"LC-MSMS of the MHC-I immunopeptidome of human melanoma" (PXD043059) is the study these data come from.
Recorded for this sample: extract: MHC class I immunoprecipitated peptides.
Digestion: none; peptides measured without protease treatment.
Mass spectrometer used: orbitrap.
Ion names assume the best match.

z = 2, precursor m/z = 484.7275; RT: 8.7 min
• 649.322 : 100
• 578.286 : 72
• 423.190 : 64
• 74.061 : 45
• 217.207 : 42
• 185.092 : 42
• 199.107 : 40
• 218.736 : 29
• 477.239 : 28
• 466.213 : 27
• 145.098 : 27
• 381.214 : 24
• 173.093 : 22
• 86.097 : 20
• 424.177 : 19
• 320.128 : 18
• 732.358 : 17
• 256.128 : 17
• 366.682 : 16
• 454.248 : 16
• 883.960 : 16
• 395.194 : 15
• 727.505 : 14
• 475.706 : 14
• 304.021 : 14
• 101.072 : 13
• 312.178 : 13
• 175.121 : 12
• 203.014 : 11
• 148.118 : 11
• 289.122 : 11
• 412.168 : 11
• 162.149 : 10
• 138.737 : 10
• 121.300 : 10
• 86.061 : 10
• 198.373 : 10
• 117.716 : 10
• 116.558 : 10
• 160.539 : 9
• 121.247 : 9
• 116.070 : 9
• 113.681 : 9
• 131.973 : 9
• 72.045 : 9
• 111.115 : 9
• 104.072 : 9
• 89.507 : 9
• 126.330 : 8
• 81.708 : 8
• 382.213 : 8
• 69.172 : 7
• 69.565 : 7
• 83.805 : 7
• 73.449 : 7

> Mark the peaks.
175.121 → y1 +R
477.239 → y5
578.286 → y6 +T
649.322 → y7 +A
173.093 → b2 +AT
320.128 → b3 +M[Oxidation]
732.358 → y8-CH4SO
256.128 → b3-CH4SO
145.098 → a2
74.061 → immonium T

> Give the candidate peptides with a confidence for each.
{"ATM[Oxidation]ATSGSAR": "firm, 98%"}